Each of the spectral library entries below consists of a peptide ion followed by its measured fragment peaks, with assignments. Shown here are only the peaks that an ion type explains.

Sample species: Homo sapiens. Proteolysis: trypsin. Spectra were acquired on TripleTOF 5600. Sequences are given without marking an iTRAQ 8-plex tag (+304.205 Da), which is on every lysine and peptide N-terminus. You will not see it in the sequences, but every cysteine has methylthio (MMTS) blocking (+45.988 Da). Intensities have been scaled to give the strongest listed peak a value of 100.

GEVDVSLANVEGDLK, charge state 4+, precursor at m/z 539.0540
451.316   100 y1+
705.369   73 b4+
491.273   63 b2+
362.235   22 b1+
873.458   20 b6-H2O+
590.345   19 b3+
564.394   19 y2+
804.438   17 b5+
736.441   16 y4+
305.213   13 intact tag
187.107   12 int VS
865.483   12 y5+
463.277   9 a2+
214.119   9 int NV
891.465   7 b6+
185.126   6 int LA
562.354   5 a3+
1288.715   4 b10+
986.533   4 b7-H2O+
1075.585   4 b8+
847.484   4 y5-H2O+
Conf.: 99%